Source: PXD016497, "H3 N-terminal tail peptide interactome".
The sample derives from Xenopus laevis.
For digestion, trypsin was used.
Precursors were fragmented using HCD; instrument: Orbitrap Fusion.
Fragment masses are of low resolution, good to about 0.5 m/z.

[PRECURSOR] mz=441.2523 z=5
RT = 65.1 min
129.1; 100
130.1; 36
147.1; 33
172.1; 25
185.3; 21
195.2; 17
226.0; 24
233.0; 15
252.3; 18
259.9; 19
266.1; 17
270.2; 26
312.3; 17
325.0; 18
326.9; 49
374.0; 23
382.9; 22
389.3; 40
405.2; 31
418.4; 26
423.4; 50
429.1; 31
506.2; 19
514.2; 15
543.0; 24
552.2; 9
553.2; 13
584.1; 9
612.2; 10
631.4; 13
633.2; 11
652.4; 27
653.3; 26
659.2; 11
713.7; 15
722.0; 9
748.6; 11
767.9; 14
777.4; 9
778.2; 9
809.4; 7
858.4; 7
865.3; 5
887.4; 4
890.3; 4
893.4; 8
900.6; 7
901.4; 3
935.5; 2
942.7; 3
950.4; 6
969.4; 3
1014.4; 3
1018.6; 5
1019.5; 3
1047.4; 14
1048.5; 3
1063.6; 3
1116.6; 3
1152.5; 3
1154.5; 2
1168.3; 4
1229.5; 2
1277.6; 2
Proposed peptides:
  HKPGFLELKDFLPKEYIK (99%)
Modifications: none; Molecular formula: C107H164N24O26; Intensity explained: 34%; Bond coverage: 7 of 17; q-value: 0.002
Identified fragments: [(129.1, "y1-H2O"), (423.4, "y3"), (389.3, "y6++ or b10+++"), (147.1, "y1"), (405.2, "b7++ or y3-H2O"), (652.4, "a6"), (266.1, "b2"), (713.7, "b12++"), (552.2, "y4"), (777.4, "y6"), (809.4, "b7"), (1152.5, "y9"), (969.4, "y16++")]